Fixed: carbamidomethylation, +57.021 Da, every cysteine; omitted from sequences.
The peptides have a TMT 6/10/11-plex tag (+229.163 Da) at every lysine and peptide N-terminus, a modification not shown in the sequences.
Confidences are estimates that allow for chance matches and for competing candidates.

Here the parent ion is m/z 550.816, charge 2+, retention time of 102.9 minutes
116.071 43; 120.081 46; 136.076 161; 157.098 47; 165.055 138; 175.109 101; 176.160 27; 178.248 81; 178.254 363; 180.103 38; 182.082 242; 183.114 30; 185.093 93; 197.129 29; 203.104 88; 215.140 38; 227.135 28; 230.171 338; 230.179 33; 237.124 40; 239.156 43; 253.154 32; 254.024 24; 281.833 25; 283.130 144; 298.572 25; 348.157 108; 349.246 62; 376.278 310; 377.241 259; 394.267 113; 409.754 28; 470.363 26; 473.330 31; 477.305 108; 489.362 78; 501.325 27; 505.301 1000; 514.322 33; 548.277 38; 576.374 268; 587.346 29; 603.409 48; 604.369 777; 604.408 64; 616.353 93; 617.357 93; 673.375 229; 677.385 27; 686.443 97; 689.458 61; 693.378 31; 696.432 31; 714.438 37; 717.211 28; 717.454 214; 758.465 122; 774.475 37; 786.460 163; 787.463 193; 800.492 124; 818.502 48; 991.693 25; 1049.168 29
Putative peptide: FQVITTY
Certainty: 0.99
Calculated mass: 1099.6117 Da
Protein match: Putative amidase domain-containing protein (Dhaf_2504, B8FUB8)
Position in protein: 113-119
Protein's organism: Desulfitobacterium hafniense
Observed mass: 1099.617 Da
Stretches of unproven order: none
Assigned peaks: imm. F 120.081, imm. Y 136.076, int. TT-CO 175.109, y1 182.082, int. TT-H2O 185.093, int. IT-H2O 197.129, int. TT 203.104, int. IT 215.140, tag ion 230.171, y2 283.130, a1 349.246, b1 377.241, a2 477.305, b2 505.301, a3 576.374, b3-NH3 587.346, b3 604.369, a4 689.458, b4 717.454, b5-H2O 800.492, b5 818.502

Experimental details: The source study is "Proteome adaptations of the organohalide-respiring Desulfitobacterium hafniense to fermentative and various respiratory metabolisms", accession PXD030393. The biological material was derived from Desulfitobacterium hafniense DCB-2. Cleavage enzyme: trypsin. The measurements used Orbitrap Fusion Lumos as the mass spectrometer and HCD for fragmentation.